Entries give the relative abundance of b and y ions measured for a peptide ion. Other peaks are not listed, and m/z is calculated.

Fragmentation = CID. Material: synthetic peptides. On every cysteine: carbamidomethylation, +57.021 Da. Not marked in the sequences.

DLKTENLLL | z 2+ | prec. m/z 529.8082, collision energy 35
229.118|5 b2+
229.634|5 b4++
245.186|12 y2+
294.155|1 b5++
351.177|1 b6++
357.213|8 b3+
358.270|3 y3+
415.753|3 y7++
458.261|2 b4+
464.261|100 b8++
472.295|6 y8++
472.313|6 y4+
587.304|6 b5+
601.356|1 y5+
701.346|11 b6+
702.403|10 y6+
814.430|68 b7+
830.498|14 y7+
927.515|30 b8+
943.582|1 y8+

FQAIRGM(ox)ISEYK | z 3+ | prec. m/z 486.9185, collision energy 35
147.113|1 y1+
263.629|1 y4++
276.134|24 b2+
308.682|1 b5++
310.176|7 y2+
320.171|1 y5++
337.193|1 b6++
347.171|4 b3+
393.689|1 y6++
410.710|1 b7++
422.199|1 y7++
439.219|5 y3+
460.255|2 b4+
467.252|3 b8++
500.250|4 y8++
510.768|1 b9++
526.251|1 y4+
556.792|15 y9++
575.290|6 b10++
592.311|100 y10++
616.357|3 b5+
639.335|1 y5+
656.340|10 y11++
656.821|10 b11++
673.378|2 b6+
786.370|1 y6+
820.413|1 b7+
843.392|1 y7+
933.497|1 b8+
1020.530|1 b9+
1149.572|1 b10+

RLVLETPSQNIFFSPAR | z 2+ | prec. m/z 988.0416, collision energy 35
343.209|10 y3+
369.261|3 b3+
430.241|27 y4+
482.345|20 b4+
540.285|12 y9++
577.309|8 y5+
611.388|92 b5+
626.356|15 b11++
632.328|9 y11++
682.852|10 y12++
712.435|39 b6+
724.378|27 y6+
747.373|18 y13++
773.425|14 b13++
809.488|22 b7+
837.462|30 y7+
853.449|13 y15++
865.467|22 b15++
896.520|40 b8+
909.991|37 y16++
951.505|76 y8+
1024.579|20 b9+
1079.563|12 y9+
1138.621|25 b10+
1166.595|12 y10+
1251.706|40 b11+
1263.648|100 y11+
1364.696|90 y12+
1398.774|37 b12+
1493.738|17 y13+
1545.842|41 b13+
1606.822|14 y14+
1632.874|30 b14+
1705.891|10 y15+
1729.927|4 b15+
1800.964|39 b16+
1818.975|27 y16+

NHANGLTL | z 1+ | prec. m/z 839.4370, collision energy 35
252.109|5 b2+
323.146|13 b3+
346.234|1 y3+
403.255|1 y4+
437.189|12 b4+
494.211|10 b5+
517.298|2 y5+
588.335|12 y6+
607.295|100 b6+
708.342|50 b7+
725.394|12 y7+

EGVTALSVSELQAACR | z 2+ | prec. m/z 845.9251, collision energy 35
286.140|1 b3+
335.150|12 y2+
387.187|1 b4+
406.187|18 y3+
458.225|4 b5+
477.224|40 y4+
517.258|13 y9++
560.774|1 y10++
571.309|11 b6+
605.282|33 y5+
617.316|2 y11++
652.835|1 y12++
658.341|5 b7+
703.359|3 y13++
718.366|30 y6+
757.409|10 b8+
781.404|2 y15++
934.441|100 y8+
973.484|7 b10+
1033.510|27 y9+
1086.568|13 b11+
1120.542|61 y10+
1214.626|21 b12+
1233.626|23 y11+
1285.663|11 b13+
1304.663|7 y12+
1356.701|10 b14+
1405.710|3 y13+
1516.731|3 b15+

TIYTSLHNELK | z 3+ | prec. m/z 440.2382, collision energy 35
147.113|2 y1+
195.123|1 y3++
215.139|100 b2+
252.145|1 y4++
260.197|23 y2+
320.674|4 y5++
377.216|3 y6++
378.202|5 b3+
389.239|1 y3+
408.716|2 b7++
420.732|14 y7++
471.256|36 y8++
479.250|2 b4+
503.282|4 y4+
530.259|16 b9++
566.282|2 b5+
586.801|1 b10++
609.330|17 y10++
640.341|7 y5+
679.366|2 b6+
753.425|1 y6+
816.425|1 b7+
840.457|4 y7+
930.468|1 b8+
941.505|1 y8+
1059.510|1 b9+

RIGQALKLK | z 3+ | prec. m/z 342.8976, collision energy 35
130.602|17 y2++
147.113|19 y1+
164.111|2 b3++
194.650|3 y3++
228.140|17 b4++
251.192|25 y4++
260.197|33 y2+
263.658|6 b5++
270.192|27 b2+
286.710|37 y5++
320.200|2 b6++
327.214|57 b3+
350.739|1 y6++
379.250|4 y7++
384.248|2 b7++
388.292|68 y3+
435.792|3 y8++
440.790|42 b8++
455.272|100 b4+
501.376|79 y4+
526.310|57 b5+
572.413|58 y5+
639.394|26 b6+
700.472|1 y6+
757.493|1 y7+
767.489|2 b7+
870.577|1 y8+
880.573|1 b8+

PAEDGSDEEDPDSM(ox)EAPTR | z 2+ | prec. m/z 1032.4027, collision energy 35
298.140|2 b3+
373.219|18 y3+
413.167|19 b4+
444.257|13 y4+
470.188|1 b5+
510.227|1 y9++
557.220|3 b6+
573.299|5 y5+
632.262|1 y11++
672.247|21 b7+
720.334|4 y6+
754.296|1 y13++
797.812|1 y14++
801.290|7 b8+
807.367|30 y7+
883.836|1 y16++
922.393|3 y8+
930.332|15 b9+
1019.446|100 y9+
1045.359|55 b10+
1134.473|29 y10+
1142.412|1 b11+
1257.439|21 b12+
1263.516|12 y11+
1344.471|3 b13+
1392.558|19 y12+
1491.506|2 b14+
1507.585|8 y13+
1594.617|3 y14+
1620.549|6 b15+
1651.639|19 y15+
1691.586|12 b16+
1766.666|4 y16+
1788.639|1 b17+
1889.687|1 b18+
1895.708|1 y17+

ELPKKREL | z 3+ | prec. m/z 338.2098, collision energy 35
132.102|1 y1+
243.134|7 b2+
273.174|2 y4++
298.692|1 b5++
337.221|1 y5++
385.748|100 y6++
417.246|1 y3+
441.264|43 b7++
442.290|7 y7++
468.282|1 b4+
545.341|1 y4+
673.436|1 y5+